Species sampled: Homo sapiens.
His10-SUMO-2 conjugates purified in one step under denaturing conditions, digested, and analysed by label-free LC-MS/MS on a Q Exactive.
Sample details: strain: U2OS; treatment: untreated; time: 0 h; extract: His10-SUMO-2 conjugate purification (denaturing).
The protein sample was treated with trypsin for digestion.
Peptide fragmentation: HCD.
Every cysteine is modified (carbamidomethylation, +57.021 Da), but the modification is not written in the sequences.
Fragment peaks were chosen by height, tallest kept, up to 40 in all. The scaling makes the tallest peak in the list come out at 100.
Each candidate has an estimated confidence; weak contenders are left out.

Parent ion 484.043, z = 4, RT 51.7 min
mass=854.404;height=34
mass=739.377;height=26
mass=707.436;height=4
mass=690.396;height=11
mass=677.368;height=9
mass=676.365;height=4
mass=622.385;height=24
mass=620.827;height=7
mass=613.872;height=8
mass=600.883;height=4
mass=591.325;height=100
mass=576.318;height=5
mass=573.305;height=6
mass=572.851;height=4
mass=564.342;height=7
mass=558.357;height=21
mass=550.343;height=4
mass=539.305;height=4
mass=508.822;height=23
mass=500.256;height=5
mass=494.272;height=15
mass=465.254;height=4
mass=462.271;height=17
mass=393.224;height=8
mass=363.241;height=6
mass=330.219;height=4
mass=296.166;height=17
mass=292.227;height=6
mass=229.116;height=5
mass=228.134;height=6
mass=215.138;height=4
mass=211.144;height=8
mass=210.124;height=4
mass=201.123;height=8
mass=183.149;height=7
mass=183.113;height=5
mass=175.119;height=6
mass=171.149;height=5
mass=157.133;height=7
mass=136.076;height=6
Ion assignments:
m/z 175.119: y1+ +R
m/z 393.224: y3+ +FA
m/z 494.272: y4+ +T
m/z 591.325: y5+ +P
m/z 296.166: y5++
m/z 690.396: y6+ +V
m/z 613.872: y11++
m/z 707.436: b6+
m/z 508.822: b9++ +PLV
m/z 558.357: b10++ +V
m/z 622.385: b11++ +Q
m/z 465.254: b4-NH3+
m/z 183.149: int PL-CO
m/z 211.144: int PL
m/z 228.134: int VQ
Possible peptides:
1. (+43.01)-RGPKPKPLVVQVPTFAR: high, 99%
Molecular formula: C89H149N27O21 | Theoretical neutral mass: 1932.1421 Da | Intensity explained: 57% | From protein: E3 SUMO-protein ligase CBX4 (CBX4, O00257) | Residues: 72-88 | Taxon: Homo sapiens
Another precursor seems to contribute: IDYNPFAK (2+, m/z 484.25): b2+ 229.116, y4+ 462.271, y5+ 576.318, y6+ 739.377, y7+ 854.404